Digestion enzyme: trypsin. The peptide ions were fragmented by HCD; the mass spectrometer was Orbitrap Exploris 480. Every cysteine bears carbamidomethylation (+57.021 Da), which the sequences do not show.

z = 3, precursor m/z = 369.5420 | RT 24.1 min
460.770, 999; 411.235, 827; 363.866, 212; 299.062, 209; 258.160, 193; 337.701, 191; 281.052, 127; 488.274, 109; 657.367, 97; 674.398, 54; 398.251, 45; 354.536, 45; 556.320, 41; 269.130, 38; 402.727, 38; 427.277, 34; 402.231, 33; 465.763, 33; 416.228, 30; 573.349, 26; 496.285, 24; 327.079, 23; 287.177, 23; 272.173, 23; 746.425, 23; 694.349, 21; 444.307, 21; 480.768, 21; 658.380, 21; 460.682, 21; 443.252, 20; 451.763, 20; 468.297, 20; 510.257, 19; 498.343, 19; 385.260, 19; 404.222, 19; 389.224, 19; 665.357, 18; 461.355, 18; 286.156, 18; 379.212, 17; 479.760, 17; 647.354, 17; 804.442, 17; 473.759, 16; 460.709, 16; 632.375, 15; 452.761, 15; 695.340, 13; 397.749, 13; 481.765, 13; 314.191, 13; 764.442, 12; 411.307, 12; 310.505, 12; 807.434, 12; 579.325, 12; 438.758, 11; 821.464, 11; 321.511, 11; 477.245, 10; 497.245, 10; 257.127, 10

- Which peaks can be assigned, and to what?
  258.16 (a2); 286.16 (b2); 287.18 (y4^2); 314.19 (y2-NH3); 337.70 (y5^2); 363.87 (precursor-NH3^3); 402.23 (y6-H2O^2); 402.73 (y6-NH3^2); 411.24 (y6^2); 427.28 (y3-NH3); 444.31 (y3); 451.76 (y7-H2O^2); 460.77 (y7^2); 556.32 (y4-NH3); 573.35 (y4); 657.37 (y5-NH3); 674.40 (y5); 804.44 (y6-NH3); 821.46 (y6)

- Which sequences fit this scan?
  WVFTELRR, probability 99%

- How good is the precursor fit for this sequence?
  Expected m/z 369.5417; deviation +0.8 ppm.

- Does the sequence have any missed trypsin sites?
  The sequence shows 1: after R7.

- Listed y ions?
  y3, y4, y5, y6 and y7.